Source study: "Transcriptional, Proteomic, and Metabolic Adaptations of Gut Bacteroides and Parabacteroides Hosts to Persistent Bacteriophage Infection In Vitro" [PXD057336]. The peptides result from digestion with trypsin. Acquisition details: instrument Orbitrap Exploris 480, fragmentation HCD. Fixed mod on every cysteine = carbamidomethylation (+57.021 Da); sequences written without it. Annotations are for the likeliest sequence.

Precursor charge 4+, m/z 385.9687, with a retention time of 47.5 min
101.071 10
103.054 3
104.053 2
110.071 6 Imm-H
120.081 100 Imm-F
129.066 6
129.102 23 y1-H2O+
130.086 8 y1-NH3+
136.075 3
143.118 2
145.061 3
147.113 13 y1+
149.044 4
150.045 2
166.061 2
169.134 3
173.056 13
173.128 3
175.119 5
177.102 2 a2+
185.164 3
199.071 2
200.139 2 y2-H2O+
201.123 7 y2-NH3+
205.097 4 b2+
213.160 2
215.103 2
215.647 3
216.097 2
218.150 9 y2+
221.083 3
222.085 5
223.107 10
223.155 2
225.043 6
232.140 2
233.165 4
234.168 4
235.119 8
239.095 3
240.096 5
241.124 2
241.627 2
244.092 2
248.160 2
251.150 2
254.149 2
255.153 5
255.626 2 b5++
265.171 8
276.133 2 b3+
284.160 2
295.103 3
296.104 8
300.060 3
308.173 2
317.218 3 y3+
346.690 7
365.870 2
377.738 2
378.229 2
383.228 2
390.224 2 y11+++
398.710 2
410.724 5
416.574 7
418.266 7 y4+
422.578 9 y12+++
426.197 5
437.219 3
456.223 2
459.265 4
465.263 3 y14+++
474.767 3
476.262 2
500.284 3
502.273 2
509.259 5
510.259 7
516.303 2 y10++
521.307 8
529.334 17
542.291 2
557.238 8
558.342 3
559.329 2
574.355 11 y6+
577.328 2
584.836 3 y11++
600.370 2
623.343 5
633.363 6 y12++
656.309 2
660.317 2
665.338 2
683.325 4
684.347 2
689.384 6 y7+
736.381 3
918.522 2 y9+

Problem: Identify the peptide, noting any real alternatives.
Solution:
1) FGAPHITKDGVTVAK - confident

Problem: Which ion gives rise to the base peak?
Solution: Peak m/z 120.081 -> Imm-F: the immonium ion of phenylalanine.

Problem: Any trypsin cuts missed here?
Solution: The chain stayed uncut after K8, which makes 1.

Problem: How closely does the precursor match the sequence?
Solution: The m/z should be 385.9675 in theory, so the error is +3.1 ppm.

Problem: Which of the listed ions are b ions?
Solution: b2, b3 and b5.